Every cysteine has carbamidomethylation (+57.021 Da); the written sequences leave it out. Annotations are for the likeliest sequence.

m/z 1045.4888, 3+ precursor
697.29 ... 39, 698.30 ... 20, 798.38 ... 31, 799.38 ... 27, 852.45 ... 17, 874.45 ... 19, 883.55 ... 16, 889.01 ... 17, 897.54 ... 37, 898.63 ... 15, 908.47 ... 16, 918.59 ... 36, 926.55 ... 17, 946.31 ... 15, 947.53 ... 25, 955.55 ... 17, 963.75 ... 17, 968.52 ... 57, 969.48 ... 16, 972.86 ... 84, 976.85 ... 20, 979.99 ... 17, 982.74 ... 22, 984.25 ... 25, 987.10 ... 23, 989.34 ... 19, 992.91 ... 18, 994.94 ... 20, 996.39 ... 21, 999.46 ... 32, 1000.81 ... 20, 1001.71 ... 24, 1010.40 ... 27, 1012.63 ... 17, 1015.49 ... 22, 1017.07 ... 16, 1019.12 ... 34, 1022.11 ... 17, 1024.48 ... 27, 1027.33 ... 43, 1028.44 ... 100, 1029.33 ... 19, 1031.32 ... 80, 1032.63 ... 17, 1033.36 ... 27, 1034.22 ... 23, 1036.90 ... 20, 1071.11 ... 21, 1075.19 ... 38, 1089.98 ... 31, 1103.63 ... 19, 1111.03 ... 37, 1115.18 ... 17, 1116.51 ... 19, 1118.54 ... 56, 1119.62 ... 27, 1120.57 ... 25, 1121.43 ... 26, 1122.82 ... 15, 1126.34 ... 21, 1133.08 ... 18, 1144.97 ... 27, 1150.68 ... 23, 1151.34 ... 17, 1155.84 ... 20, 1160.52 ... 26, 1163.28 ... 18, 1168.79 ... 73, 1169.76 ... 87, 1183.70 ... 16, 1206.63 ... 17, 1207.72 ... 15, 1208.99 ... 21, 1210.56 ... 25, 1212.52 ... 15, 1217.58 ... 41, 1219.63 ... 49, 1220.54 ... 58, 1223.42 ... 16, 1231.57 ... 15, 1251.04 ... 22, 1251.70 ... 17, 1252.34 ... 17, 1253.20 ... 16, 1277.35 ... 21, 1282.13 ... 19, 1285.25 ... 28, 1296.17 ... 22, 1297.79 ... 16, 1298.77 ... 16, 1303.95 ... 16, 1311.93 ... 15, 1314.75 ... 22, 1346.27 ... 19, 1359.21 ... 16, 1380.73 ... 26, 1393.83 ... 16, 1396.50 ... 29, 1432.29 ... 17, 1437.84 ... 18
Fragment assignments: 697.29 y5; 698.30 y5 M+1; 798.38 y6; 897.54 y7; 898.63 y7 M+1; 926.55 b16 2+; 968.52 y8; 969.48 y8 M+1; 984.25 b17 2+; 1027.33 b18 2+; 1031.32 y18 2+; 1168.79 y10; 1217.58 y21 2+; 1219.63 b22 2+; 1285.25 b23 2+
Candidates, best first:
  MDLIDLEDEHIDAEVLDSLAVTMEDFR: 90%
Modifications: none | Calculated mass: 3133.4471 Da | Intensity explained: 22% | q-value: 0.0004

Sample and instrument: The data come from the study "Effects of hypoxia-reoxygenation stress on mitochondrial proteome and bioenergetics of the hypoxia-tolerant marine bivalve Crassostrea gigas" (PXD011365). Organism(s): Magallana gigas. Recorded for this sample: material: gill mitochondria; extract: phosphoprotein-enriched mitochondrial proteins. Cleaved with trypsin. The fragment scans are low resolution (about ±0.5 m/z).